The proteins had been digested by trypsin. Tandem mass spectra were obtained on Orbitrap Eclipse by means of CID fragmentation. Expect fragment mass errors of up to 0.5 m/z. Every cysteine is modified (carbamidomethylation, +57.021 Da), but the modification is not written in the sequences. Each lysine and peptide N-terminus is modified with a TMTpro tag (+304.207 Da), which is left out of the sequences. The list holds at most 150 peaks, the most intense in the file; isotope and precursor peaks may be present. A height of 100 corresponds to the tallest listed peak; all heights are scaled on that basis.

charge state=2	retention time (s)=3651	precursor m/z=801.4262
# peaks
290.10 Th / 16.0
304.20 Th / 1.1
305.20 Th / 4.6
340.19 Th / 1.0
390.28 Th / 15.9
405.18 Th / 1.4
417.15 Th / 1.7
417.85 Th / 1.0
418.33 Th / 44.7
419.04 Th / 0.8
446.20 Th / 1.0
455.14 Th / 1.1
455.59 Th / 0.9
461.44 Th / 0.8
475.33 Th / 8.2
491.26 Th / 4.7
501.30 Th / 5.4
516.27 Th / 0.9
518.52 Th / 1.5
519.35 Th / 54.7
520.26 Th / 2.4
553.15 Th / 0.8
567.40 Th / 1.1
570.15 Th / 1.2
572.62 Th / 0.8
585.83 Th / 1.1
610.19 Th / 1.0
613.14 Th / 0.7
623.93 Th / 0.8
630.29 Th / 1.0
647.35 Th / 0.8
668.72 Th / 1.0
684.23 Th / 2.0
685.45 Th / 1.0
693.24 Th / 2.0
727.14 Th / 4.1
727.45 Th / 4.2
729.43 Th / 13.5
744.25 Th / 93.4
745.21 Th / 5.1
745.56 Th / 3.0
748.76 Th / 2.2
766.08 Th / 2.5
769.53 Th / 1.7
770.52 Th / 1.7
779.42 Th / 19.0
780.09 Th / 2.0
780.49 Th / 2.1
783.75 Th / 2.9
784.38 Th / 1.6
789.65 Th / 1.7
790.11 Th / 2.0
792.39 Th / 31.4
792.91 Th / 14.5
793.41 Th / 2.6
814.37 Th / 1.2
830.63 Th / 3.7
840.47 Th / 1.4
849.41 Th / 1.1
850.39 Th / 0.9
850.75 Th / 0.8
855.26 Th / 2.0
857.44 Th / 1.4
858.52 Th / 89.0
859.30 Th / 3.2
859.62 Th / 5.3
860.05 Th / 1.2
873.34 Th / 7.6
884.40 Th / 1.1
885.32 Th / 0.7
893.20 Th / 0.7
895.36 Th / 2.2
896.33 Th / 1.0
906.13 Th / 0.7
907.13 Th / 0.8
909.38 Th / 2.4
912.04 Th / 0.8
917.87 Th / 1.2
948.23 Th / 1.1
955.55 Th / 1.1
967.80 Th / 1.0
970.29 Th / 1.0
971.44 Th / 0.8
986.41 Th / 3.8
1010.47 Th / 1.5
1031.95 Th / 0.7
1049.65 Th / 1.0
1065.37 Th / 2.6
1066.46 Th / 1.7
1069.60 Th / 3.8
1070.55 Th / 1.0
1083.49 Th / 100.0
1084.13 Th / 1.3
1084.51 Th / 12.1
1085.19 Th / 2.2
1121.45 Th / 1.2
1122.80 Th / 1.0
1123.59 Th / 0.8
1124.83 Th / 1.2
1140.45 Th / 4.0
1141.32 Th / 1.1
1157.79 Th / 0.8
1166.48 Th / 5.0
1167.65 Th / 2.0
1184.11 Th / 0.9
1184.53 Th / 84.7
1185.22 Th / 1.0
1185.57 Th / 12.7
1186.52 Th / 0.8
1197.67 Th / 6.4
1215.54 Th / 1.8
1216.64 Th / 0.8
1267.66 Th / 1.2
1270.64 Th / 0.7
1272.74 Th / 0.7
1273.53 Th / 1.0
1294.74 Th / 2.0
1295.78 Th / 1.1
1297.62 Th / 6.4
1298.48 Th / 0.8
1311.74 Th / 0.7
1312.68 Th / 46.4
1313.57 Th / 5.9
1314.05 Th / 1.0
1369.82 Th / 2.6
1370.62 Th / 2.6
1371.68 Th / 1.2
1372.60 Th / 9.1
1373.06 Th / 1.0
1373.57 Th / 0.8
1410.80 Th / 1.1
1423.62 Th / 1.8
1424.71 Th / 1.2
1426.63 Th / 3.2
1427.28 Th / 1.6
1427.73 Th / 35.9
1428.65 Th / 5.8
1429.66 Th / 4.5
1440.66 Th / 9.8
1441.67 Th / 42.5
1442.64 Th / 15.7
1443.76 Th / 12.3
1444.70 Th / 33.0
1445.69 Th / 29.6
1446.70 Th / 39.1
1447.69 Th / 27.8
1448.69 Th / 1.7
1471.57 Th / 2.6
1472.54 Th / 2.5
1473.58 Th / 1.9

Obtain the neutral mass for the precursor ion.
The m/z less the proton mass (1.00728), all multiplied by 2, is 1600.838 Da.

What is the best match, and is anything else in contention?
LTPLEPNQDDR (prob. 99%)

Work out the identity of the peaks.
ion	m/z
y2	290.10
y6	744.25
y7	873.34
y8	986.41
y9	1083.49
y10	1184.53
b1	418.33
b2	519.35
b4	729.43
b5	858.52
b7	1069.60
b8	1197.67
b9	1312.68
b10	1427.73
y10-H2O	1166.48
b2-H2O	501.30
a1	390.28
a2	491.26
parent-H2O 2+	792.39
b2 13C	520.26
y6 13C	745.21
b7 13C	1070.55
y10-H2O 13C	1167.65
b9 13C	1313.57
b10 13C	1428.65

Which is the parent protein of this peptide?
Uncharacterized protein (KY5_5137, A0A291QFD8), residues 167 to 177.

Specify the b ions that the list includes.
b1, b2, b4, b5, b7, b8, b9 and b10.

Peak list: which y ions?
y2, y6, y7, y8, y9 and y10.